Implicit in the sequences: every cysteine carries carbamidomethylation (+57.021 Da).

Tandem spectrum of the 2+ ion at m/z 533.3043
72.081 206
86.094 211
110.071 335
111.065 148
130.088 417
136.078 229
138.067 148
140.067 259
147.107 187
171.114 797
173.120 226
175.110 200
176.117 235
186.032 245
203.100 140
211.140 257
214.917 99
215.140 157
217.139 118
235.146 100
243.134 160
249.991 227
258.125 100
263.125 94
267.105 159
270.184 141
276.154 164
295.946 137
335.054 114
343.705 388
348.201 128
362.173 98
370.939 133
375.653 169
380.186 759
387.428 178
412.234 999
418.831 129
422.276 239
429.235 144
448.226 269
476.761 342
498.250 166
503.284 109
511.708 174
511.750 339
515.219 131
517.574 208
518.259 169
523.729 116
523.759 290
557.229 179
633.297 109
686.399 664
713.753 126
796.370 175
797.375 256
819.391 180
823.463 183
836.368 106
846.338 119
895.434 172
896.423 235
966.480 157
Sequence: IEHPLVTEK 0.75
What each peak is: y(2) 276.154, y(6) 686.399, y(6)^2 343.705, y(7) 823.463, y(7)^2 412.234, y(8)^2 476.761, b(2) 243.134, b(3) 380.186, y(1)-NH3 130.088, b(3)-H2O 362.173, a(2) 215.140, int. HPL 348.201, imm(V) 72.081, imm(L/I) 86.094, imm(H) 110.071

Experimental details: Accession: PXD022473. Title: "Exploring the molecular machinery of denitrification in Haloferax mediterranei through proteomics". Organism: Haloferax mediterranei ATCC 33500. Conditions of this sample: strain: R-4 (ATCC 33500); material: membrane fraction (detergent micelles); genotype: wild type; treatment: anaerobic with 50 mM nitrate (denitrifying); time: 6 days anaerobic incubation; medium: 20% salt water with 0.5% yeast extract; extract: Triton X-100 solubilised membrane proteins; method: reversed-phase peptide LC, positive ESI QTOF, Auto MS/MS. Protein digestion was performed with trypsin. The data were collected using CID fragmentation.